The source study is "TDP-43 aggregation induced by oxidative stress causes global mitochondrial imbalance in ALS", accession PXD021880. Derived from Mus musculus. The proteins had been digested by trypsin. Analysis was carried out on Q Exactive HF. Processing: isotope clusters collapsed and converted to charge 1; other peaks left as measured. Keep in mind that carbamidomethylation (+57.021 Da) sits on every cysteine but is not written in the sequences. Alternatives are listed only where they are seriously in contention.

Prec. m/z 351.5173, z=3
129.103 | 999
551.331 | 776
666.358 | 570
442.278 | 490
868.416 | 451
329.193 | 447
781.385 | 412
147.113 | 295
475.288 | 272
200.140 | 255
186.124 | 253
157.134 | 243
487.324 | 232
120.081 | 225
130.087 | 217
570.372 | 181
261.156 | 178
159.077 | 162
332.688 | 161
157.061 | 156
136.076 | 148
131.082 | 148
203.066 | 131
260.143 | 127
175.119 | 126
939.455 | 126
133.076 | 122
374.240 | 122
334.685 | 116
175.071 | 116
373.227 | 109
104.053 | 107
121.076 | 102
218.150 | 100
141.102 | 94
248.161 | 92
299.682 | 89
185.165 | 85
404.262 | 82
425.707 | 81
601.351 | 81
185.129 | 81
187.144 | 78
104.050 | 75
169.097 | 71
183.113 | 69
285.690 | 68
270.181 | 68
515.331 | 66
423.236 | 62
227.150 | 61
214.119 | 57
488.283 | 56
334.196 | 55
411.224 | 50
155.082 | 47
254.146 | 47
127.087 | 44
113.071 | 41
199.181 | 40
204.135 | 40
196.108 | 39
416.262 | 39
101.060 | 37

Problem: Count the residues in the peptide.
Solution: Peptide length = 9 residues.

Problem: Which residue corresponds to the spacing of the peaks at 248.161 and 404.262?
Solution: Between the peaks lies a gap of 156.101, matching arginine (R), for which the residue mass is 156.101.

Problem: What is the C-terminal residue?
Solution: Lysine, K.

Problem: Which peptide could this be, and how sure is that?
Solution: {"LASDDFRTK": "99%"}

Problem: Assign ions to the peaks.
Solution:
y1-H2O	129.10
y4	551.33
y5	666.36
y7	868.42
y6	781.39
y1	147.11
a2	157.13
immonium F	120.08
y1-NH3	130.09
y8	939.46
y2	248.16
y3	404.26
y7-H2O++	425.71
b2	185.13

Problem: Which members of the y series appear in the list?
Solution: y1, y2, y3, y4, y5, y6, y7 and y8.

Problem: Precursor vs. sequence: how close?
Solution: The computed m/z is 351.5172; the error is therefore +0.2 ppm.

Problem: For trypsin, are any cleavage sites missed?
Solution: 1 altogether: after R7.